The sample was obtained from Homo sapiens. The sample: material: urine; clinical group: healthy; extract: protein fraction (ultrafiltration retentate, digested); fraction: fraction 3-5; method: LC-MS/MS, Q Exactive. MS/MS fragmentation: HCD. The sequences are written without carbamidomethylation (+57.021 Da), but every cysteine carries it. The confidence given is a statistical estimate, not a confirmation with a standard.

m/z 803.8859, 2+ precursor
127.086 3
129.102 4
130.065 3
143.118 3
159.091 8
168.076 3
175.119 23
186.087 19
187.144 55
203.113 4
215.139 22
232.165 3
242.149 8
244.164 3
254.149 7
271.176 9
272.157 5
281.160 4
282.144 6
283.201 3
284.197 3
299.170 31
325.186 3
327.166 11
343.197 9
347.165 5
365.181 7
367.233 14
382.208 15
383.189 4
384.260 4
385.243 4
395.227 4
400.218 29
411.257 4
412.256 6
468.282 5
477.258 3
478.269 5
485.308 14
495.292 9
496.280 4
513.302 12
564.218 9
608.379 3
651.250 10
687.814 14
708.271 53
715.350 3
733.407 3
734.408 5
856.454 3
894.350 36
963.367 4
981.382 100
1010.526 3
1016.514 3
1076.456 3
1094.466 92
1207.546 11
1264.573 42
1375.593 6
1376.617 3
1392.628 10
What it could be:
1) TLQGIISWGSGCGDR, 99%
Chemical formula: C67H107N21O23S | Mass error: +0.2 ppm | Matched intensity: 83% | Protein: Coagulation factor XII (F12, P00748) | Residues whose order the peaks leave open: T1-L2, G11-C12, G13-D14
Assigned peaks:
- 175.119: y1
- 347.165: y3
- 564.218: y5
- 651.250: y6
- 708.271: y7
- 894.350: y8
- 981.382: y9
- 1094.466: y10
- 1207.546: y11
- 1264.573: y12
- 1392.628: y13
- 215.139: b2
- 343.197: b3
- 400.218: b4
- 513.302: b5
- 963.367: y9-18
- 1076.456: y10-18
- 1375.593: y13-17
- 687.814: y13-18^2
- 325.186: b3-18
- 382.208: b4-18
- 383.189: b4-17
- 495.292: b5-18
- 496.280: b5-17
- 608.379: b6-18
- 187.144: a2
- 485.308: a5
- 186.087: internal-QG
- 242.149: internal-LQ
- 284.197: internal-GII
- 299.170: internal-LQG
- 412.256: internal-LQGI
- 159.091: W immonium